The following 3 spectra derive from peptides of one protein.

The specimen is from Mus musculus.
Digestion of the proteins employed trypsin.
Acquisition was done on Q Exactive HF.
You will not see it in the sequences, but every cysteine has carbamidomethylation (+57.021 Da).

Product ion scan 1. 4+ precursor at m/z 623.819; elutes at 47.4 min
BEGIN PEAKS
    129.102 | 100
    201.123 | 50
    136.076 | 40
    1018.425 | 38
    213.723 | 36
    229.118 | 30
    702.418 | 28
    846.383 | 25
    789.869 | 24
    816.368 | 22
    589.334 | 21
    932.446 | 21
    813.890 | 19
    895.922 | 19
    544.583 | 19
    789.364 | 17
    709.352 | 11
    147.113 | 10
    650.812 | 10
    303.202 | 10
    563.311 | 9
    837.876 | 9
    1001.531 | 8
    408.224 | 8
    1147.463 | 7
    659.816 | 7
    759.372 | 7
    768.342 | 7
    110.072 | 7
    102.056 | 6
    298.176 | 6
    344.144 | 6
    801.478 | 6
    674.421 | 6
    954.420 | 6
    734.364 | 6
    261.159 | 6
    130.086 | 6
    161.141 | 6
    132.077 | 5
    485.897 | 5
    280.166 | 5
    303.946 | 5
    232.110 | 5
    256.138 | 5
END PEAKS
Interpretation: KYPSIIVNCVEEKPKECN[Deamidated]GVK
How sure: good
Explained peaks: y1-H2O (129.102); imm. Y (136.076); b6 (702.418); y14^2 (846.383); y13^2 M+1 (789.869); b5 (589.334); y8 (932.446); y15^2 (895.922); y13^2 (789.364); y12^2 (709.352); y1 (147.113); y11-H2O^2 (650.812); y3 (303.202); y14-NH3^2 (837.876); y11^2 (659.816); imm. E (102.056); internal PSI (298.176); b7 (801.478); a6 (674.421); y19^3 (734.364); y1-NH3 (130.086); internal PSI-H2O (280.166)

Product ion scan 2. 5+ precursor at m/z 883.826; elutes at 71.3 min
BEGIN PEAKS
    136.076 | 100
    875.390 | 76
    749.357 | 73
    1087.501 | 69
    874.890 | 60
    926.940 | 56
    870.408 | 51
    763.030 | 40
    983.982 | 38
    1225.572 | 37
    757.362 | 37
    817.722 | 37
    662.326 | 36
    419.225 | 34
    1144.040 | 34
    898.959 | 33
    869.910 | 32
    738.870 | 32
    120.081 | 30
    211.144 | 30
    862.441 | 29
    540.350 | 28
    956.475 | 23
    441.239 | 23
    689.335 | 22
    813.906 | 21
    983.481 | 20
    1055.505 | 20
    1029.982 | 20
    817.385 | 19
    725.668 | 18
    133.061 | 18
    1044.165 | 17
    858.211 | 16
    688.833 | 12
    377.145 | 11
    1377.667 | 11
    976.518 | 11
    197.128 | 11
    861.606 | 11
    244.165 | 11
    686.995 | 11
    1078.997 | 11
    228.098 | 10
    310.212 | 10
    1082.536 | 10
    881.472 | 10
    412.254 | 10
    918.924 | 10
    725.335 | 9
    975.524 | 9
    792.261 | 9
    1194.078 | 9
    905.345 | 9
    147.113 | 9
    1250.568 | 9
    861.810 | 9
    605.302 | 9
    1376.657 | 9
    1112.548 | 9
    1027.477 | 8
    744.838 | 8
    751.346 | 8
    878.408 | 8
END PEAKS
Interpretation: IPVDASKPNPNDVEFDNLYLDM[Oxidation]N[Deamidated]GIIHPCTHPEDKPAPK
How sure: firm
Explained peaks: imm. Y (136.076); y19^2 (1087.501); b17^2 (926.940); b16^2 M+1 (870.408); y20^3 (763.030); b18^2 M+1 (983.982); y21^2 (1225.572); y13^2 (757.362); y21^3 M+1 (817.722); y20^2 (1144.040); y16^2 (898.959); b16^2 (869.910); b14^2 (738.870); imm. F (120.081); b2 (211.144); y5 (540.350); y17^2 (956.475); y8^2 (441.239); y14^2 (813.906); b18^2 (983.481); y19-CH4SO^2 (1055.505); y18^2 (1029.982); y21^3 (817.385); y19^3 M+1 (725.668); y12^2 (688.833); internal FDN (377.145); y12 M+1 (1377.667); internal PV (197.128); y2 (244.165); y18^3 (686.995); y19-NH3^2 (1078.997); b3 (310.212); y8 (881.472); y4 (412.254); y19^3 (725.335); y1 (147.113); y12 (1376.657); b20-H2O^2 (1112.548)

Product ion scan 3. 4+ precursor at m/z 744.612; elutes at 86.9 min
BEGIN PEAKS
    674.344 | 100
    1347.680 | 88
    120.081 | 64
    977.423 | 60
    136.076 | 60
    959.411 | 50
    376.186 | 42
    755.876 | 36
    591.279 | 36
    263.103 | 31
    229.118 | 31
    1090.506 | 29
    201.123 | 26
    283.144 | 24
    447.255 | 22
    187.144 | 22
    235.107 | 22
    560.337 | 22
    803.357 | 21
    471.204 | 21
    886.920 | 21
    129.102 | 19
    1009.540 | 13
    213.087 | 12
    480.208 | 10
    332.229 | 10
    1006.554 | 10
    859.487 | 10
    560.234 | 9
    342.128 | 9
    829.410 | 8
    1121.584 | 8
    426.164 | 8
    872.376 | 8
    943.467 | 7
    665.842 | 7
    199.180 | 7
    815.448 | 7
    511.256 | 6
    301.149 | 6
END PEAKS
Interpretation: KLM[Oxidation]SDPDSSIIDFYPEDFAIDLN[Deamidated]GKK
How sure: firm
Explained peaks: y12^2 (674.344); y12 (1347.680); imm. F (120.081); b9 (977.423); imm. Y (136.076); b9-H2O (959.411); internal IDF (376.186); y13^2 (755.876); b5 (591.279); internal DF (263.103); internal ID (229.118); b10 (1090.506); internal SI (201.123); y4 (447.255); internal DF-CO (235.107); y5 (560.337); b7 (803.357); y15^2 (886.920); y1-H2O (129.102); internal DP (213.087); b9-H2O^2 (480.208); y3 (332.229); y9 (1006.554); y8 (859.487); internal PEDFA (560.234); internal PED (342.128); y14^2 (829.410); y10 (1121.584); internal DFY (426.164); b8-H2O (872.376); y16^2 (943.467); internal N[Deamidated]GK (301.149)

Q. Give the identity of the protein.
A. 5'-3' exoribonuclease 2 (Xrn2, Q9DBR1).

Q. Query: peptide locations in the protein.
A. KYPSIIVNCVEEKPKECNGVK (13-33), IPVDASKPNPNDVEFDNLYLDMNGIIHPCTHPEDKPAPK (34-72), KLMSDPDSSIIDFYPEDFAIDLNGKK (616-641).

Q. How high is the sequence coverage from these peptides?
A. Covered residues: 86/951 (9%).